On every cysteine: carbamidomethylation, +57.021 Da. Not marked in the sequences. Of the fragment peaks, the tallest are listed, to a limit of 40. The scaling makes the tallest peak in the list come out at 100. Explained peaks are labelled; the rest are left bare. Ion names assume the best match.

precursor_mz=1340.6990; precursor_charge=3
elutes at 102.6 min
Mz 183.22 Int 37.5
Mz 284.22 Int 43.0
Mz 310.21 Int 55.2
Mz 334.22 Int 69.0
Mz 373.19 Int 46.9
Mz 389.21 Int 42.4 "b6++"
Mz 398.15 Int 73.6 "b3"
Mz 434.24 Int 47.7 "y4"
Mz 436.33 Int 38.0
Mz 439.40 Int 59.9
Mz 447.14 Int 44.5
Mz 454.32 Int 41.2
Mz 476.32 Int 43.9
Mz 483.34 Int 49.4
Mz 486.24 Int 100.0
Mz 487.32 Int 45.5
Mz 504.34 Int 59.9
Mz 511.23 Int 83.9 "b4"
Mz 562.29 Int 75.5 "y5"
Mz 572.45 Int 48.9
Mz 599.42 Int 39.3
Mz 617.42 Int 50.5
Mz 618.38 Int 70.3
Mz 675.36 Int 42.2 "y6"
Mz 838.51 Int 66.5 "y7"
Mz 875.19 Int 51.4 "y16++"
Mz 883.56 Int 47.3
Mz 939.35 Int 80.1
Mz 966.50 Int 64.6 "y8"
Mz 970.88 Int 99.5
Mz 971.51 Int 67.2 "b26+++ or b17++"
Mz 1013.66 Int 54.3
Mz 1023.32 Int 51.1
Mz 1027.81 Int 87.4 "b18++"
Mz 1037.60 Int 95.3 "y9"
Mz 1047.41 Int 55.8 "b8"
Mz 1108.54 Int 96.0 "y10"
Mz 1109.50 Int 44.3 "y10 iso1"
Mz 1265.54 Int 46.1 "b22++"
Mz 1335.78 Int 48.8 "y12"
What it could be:
1. LM(ox)HIHENRPGVLTALNQIFAEQGVNIAAQYLQTSAR | 90%
PTMs: oxidation on M2
Explained intensity: 46%
Backbone bonds with an ion: 15 of 35
Observed mass: 4019.075 Da
Stretches of unproven order: L1-H3, H5-E6, N7-R8, P9-I18, F19-A20, E21-Q22, G23-V24, N25-I26, T33-R36

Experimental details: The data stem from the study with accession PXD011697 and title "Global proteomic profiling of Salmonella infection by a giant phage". Recorded for this sample: organism: Salmonella enterica serovar Typhimurium; material: cells; medium: M9CA medium with glucose. Enzyme: trypsin. The peptides were measured on Orbitrap Fusion Lumos. Fragment m/z values are accurate only to about 0.5.